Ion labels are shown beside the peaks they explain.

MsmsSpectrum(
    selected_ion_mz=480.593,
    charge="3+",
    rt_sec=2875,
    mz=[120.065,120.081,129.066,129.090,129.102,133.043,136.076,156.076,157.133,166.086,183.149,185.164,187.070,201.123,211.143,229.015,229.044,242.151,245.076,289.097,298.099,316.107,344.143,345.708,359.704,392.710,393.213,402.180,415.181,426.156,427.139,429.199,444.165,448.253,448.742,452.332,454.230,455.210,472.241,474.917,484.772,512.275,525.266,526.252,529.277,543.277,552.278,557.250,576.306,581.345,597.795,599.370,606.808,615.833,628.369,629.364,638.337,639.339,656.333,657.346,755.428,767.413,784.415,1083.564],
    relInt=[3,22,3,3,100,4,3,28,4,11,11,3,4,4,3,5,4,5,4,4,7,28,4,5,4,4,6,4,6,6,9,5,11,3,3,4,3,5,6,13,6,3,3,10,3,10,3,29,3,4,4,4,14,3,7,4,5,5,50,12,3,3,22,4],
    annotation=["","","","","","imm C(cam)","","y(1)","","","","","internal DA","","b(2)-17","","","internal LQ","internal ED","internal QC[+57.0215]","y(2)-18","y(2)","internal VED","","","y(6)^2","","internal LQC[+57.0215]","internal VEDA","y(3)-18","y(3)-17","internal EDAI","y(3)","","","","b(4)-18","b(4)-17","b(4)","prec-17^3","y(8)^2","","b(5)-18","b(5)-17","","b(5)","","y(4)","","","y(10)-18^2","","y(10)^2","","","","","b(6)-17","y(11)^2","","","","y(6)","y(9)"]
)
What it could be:
  KVEDAIKVLQC[+57.0215]H: 0.99
Modified residues: carbamidomethylation on C11 | Molecular formula: C62H106N18O19S | Monoisotopic mass: 1438.7602 Da | Explained intensity: 55% | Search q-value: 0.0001 | Observed mass: 1438.757 Da

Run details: The sample is from Homo sapiens. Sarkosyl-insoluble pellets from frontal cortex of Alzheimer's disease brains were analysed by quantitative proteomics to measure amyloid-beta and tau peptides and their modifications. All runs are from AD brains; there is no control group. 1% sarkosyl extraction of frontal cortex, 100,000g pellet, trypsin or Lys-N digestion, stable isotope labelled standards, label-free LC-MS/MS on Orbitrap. The proteins underwent Lys-N digestion. The peptide ions were fragmented by HCD; the mass spectrometer was Orbitrap Eclipse.